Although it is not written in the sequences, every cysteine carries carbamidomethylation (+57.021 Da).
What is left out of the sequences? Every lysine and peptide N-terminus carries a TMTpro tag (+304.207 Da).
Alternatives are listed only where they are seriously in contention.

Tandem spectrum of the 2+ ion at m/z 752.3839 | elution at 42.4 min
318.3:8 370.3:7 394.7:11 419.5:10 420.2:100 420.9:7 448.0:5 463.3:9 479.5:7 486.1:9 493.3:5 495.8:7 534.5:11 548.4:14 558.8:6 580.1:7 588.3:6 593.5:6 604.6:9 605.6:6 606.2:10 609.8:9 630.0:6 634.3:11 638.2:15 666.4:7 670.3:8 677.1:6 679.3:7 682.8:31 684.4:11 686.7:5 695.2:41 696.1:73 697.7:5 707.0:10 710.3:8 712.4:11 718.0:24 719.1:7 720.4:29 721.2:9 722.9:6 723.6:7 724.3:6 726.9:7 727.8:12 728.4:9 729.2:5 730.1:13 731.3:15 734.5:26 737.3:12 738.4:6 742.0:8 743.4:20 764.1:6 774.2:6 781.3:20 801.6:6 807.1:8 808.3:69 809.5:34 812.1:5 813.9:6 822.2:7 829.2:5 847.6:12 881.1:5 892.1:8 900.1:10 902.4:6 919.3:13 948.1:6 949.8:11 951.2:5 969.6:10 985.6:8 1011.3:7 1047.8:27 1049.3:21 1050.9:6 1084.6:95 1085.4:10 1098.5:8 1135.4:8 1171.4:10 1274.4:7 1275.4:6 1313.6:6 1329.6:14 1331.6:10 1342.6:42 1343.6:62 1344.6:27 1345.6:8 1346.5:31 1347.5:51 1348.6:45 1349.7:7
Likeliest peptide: DTLFTSDSGTR
Posterior probability: 95%
Chemical formula: C57[13C]7H103N15[15N]2O24 | Share of listed intensity explained: 19% | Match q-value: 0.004 | Protein match: Collagen alpha-1(XIV) chain (Col14a1, Q80X19) | Species: Mus musculus | Order not shown by the fragments: T2-L3, T5-S6, D7-T10
Fragment assignments: [(420.2, "y_4+ or b_1+"), (493.3, "a_2+"), (606.2, "a_3+"), (634.3, "b_3+"), (743.4, "precursor-H2O++"), (781.3, "b_4+"), (969.6, "b_6+"), (1084.6, "y_10+"), (1085.4, "y_10+ M+1"), (1329.6, "b_10+")]

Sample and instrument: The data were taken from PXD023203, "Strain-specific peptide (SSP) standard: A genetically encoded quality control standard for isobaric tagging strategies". The sample was prepared from Mus musculus. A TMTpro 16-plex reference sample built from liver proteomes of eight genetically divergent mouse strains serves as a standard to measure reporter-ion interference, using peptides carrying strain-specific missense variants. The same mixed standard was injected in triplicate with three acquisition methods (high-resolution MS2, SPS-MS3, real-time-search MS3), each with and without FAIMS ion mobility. Recorded for this sample: material: liver; mixed channels: liver from 8 mouse strains (129S1/SvImJ, A/J, C57BL/6J, CAST/EiJ, NOD/ShiLtJ, NZO/HlLtJ, PWK/PhJ, WSB/EiJ). Protease used: trypsin. Note that the data were acquired on Orbitrap Eclipse with CID fragmentation. MS2 resolution: low (0.5 m/z tolerance).